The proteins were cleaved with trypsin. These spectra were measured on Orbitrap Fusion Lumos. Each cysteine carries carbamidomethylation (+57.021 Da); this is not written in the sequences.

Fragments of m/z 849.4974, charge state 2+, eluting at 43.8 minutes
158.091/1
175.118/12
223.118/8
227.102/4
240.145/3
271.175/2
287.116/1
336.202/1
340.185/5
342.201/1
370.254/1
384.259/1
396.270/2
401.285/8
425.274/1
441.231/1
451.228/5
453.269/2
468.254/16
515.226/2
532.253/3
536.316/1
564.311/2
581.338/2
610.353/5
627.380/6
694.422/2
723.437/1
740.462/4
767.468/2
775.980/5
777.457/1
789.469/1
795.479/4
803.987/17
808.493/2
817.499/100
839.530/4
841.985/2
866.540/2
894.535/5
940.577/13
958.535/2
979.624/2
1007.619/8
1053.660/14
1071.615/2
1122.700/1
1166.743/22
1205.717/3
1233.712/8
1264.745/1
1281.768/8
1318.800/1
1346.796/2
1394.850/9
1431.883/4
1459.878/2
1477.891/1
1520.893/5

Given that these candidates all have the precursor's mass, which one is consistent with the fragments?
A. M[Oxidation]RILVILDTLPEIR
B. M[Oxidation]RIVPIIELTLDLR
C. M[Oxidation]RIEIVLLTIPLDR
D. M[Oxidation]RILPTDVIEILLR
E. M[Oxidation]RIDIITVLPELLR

(E)
In terms of matched b and y ions, the counts are 7 for A, 5 for B, 5 for C, 6 for D and 15 for E.

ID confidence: very strong, 99%
Identified fragments: {"y1-NH3": 158.091, "y1": 175.118, "b2-CH4SO": 240.145, "y2-NH3": 271.175, "b2-NH3": 287.116, "LPE internal": 340.185, "IDI internal": 342.201, "y3-NH3": 384.259, "y3": 401.285, "LPEL internal": 453.269, "b4-CH4SO": 468.254, "b4-NH3": 515.226, "b4": 532.253, "b9++": 536.316, "b5-CH4SO": 581.338, "y5-NH3": 610.353, "y5": 627.380, "b6-CH4SO": 694.422, "y6-NH3": 723.437, "y6": 740.462, "y13-NH3++": 767.468, "y13++": 775.980, "prec-CH4SO++": 817.499, "y7": 839.530, "b8-CH4SO": 894.535, "y8": 940.577, "b8": 958.535, "b9-CH4SO": 1007.619, "y9": 1053.660, "b9": 1071.615, "y10": 1166.743, "b11-CH4SO": 1233.712, "y11-NH3": 1264.745, "y11": 1281.768, "b12-CH4SO": 1346.796, "y12": 1394.850, "b13-CH4SO": 1459.878}